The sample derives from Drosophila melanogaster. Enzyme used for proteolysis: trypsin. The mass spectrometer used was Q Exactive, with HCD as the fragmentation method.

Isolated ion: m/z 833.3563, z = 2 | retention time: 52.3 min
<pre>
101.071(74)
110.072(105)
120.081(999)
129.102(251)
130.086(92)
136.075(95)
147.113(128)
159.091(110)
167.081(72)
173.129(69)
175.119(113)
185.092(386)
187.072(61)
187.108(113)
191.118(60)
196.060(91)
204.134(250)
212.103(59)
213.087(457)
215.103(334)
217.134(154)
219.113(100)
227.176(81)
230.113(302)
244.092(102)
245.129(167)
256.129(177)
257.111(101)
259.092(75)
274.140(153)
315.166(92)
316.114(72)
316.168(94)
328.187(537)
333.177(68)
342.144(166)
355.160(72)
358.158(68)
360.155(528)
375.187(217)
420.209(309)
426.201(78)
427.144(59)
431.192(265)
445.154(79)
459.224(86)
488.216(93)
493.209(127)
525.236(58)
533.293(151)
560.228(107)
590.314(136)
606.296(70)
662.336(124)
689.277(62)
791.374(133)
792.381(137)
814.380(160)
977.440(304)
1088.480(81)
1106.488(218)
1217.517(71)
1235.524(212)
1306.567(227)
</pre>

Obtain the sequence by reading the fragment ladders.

A neutral mass of 1664.698 Da follows from the precursor at m/z 833.3563 with charge 2+.

y ions: C-terminus first, starting mass water plus a proton (19.018):
y1 147.113: +128.095 = K
y2 204.134: +57.021 = G
y3 333.177: +129.043 = E
y4 420.209: +87.032 = S
y5 533.293: +113.084 = L/I
y6 662.336: +129.043 = E
y7 791.374: +129.038 = E
y ion 977.440: +186.066 = perhaps W, or A + D, or E + G (order unknown)
y ion 1106.488: +129.048 = E
y ion 1235.524: +129.036 = E
y ion 1306.567: +71.043 = A
Remaining mass between the last y ion and MH+: 359.14 = a stretch of undetermined residues

Beginning at a proton (1.007), read the b ions from the N-terminus:
b2 213.087: +212.080 = perhaps D + P (order unknown)
b3 360.155: +147.068 = F
b4 431.192: +71.037 = A
b6 689.277: +258.085 = a mass that would fit E + E

Putting the steps together: [212.080]FAEE[186.066]EELSEGK. This is not a full sequence. Mass does not tell L from I, so L stands for either.

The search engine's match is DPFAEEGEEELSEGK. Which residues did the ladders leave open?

212.080: DP, 212.080 by calculation
186.066: GE, 186.064 by calculation
Calculated mass 1664.705 Da; observed 1664.698 Da.

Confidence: 0.99
Matched peaks: 120.081 is immonium F, 129.102 is y1-H2O, 130.086 is y1-NH3, 147.113 is y1, 185.092 is a2, 187.072 is EG internal, 187.108 is y2-NH3, 191.118 is FA-CO internal, 204.134 is y2, 213.087 is b2, 217.134 is PF-CO internal, 219.113 is FA internal, 245.129 is PF internal, 259.092 is EE internal, 315.166 is y3-H2O, 316.114 is EEG internal, 316.168 is PFA internal, 333.177 is y3, 342.144 is b3-H2O, 360.155 is b3, 420.209 is y4, 431.192 is b4, 445.154 is EEGE internal, 533.293 is y5, 662.336 is y6, 689.277 is b6, 791.374 is y7, 792.381 is y7 13C, 977.440 is y9, 1088.480 is y10-H2O, 1106.488 is y10, 1217.517 is y11-H2O, 1235.524 is y11, 1306.567 is y12